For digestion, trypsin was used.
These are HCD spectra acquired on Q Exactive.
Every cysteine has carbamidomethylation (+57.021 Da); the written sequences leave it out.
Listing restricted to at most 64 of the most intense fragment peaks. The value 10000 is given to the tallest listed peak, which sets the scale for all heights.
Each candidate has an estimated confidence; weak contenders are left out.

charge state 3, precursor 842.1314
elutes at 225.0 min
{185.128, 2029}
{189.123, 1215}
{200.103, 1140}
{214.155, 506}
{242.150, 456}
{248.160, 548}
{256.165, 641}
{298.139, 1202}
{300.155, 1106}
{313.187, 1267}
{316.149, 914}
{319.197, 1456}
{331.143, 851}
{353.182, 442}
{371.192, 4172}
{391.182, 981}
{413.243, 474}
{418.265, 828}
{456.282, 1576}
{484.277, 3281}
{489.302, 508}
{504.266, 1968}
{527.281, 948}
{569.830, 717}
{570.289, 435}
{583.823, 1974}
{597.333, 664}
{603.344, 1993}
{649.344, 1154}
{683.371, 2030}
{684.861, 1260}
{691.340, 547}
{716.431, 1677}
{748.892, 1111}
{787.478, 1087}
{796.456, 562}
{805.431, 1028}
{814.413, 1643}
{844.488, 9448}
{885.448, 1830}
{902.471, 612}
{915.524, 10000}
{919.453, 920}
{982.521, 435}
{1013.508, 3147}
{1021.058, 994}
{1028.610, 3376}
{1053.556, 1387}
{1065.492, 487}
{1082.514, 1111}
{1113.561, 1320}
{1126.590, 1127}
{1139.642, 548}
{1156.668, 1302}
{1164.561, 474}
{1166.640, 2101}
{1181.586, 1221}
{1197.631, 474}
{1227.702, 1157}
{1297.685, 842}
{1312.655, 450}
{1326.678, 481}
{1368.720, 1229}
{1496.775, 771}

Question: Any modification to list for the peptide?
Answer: No, none to report.

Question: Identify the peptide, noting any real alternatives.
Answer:
* AIADLPSKEQLMAQIAGAINAVATK, 99%

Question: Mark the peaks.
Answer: y2 (248.160) | y3 (319.197) | y4 (418.265) | y5 (489.302) | y6 (603.344) | y7 (716.431) | y9 (844.488) | y10 (915.524) | y11 (1028.610) | y12 (1156.668) | y13 (1227.702) | y20++ (1021.058) | b2 (185.128) | b3 (256.165) | b4 (371.192) | b5 (484.277) | b8 (796.456) | b10 (1053.556) | b10++ (527.281) | b11 (1166.640) | b11++ (583.823) | b12 (1297.685) | b12++ (649.344) | b13 (1368.720) | b13++ (684.861) | b14 (1496.775) | b14++ (748.892) | b15++ (805.431) | y12-NH3 (1139.642) | y12-H2O++ (569.830) | y22-NH3++ (1126.590) | b4-H2O (353.182) | a5 (456.282) | AQ internal (200.103) | QL-CO internal (214.155) | QL internal (242.150) | IAD internal (300.155) | PSK internal (313.187) | MAQ internal (331.143) | PSKEQ internal (570.289) | PSKEQL internal (683.371)

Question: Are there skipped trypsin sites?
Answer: The number of missed sites is 1: after K8.

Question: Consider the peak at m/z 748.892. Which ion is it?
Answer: Peak m/z 748.892 -> b14++: the first 14 residues (AIADLPSKEQLMAQ), charge 2+.

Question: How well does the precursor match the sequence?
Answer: Calculated m/z 842.1316 implies an error of -0.3 ppm.

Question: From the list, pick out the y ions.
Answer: y2, y3, y4, y5, y6, y7, y9, y10, y11, y12, y13 and y20.